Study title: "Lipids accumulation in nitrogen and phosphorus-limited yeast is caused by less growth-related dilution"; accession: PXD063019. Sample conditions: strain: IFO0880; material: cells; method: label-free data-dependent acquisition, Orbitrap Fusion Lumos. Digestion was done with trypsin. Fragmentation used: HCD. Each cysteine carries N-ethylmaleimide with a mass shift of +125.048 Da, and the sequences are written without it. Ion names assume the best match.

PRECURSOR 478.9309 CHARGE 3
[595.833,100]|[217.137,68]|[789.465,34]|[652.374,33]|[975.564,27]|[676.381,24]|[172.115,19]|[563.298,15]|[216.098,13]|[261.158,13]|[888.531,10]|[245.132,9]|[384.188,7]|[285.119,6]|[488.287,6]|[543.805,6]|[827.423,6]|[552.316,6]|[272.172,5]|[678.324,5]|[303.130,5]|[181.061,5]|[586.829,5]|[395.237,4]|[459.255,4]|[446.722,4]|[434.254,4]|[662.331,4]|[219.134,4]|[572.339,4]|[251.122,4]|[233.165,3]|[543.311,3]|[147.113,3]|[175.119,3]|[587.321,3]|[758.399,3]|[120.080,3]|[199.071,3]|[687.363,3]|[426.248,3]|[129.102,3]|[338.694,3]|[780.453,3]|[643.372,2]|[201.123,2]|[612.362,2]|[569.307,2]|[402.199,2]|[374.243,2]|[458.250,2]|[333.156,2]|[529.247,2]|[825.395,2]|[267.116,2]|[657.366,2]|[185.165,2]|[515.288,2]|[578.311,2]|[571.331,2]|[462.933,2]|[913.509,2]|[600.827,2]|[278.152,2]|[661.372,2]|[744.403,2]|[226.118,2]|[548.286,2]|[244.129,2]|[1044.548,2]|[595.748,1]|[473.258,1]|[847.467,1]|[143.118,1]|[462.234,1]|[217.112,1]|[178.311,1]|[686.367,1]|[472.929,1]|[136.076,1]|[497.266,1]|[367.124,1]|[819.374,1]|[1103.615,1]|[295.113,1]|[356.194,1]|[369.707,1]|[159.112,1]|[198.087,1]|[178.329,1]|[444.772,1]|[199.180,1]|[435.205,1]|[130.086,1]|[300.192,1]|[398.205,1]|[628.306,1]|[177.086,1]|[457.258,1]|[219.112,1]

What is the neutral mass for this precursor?
(m/z − 1.00728) × 3 = 1433.771 Da.

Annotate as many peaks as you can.
y1+ +K (147.11), y2+ +M (278.15), y3+ +R (434.25), y4+ +E (563.30), y5+ +I (676.38), y5++ (338.69), y6+ +L (789.47), y6++ (395.24), y7+ +V (888.53), y7++ (444.77), y8+ +S (975.56), y8++ (488.29), y9+ +Q (1103.62), y9++ (552.32), y10++ +S (595.83), y11++ +I (652.37), b2+ +MI (245.13), y1-H2O+ (129.10), y1-NH3+ (130.09), y9-H2O++ (543.31), y9-NH3++ (543.81), y10-H2O++ (586.83), y10-NH3++ (587.32), y11-H2O++ (643.37), b5-H2O+ (529.25), b6-H2O+ (628.31), a2+ (217.14), precursor-H2O+++ (472.93), precursor-NH3+++ (473.26), int. SQ-H2O (198.09), int. IS (201.12), int. SQ (216.10), int. SQS-H2O (285.12), int. SVL (300.19), int. SQS (303.13), int. SQSV (402.20)

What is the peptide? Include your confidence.
MISQSVLIERMK
Confidence: 0.99
Lower-ranked matches: none

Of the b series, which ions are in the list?
b2.

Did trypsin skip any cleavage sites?
1, located after R10.

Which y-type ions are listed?
y1, y2, y3, y4, y5, y6, y7, y8, y9, y10 and y11.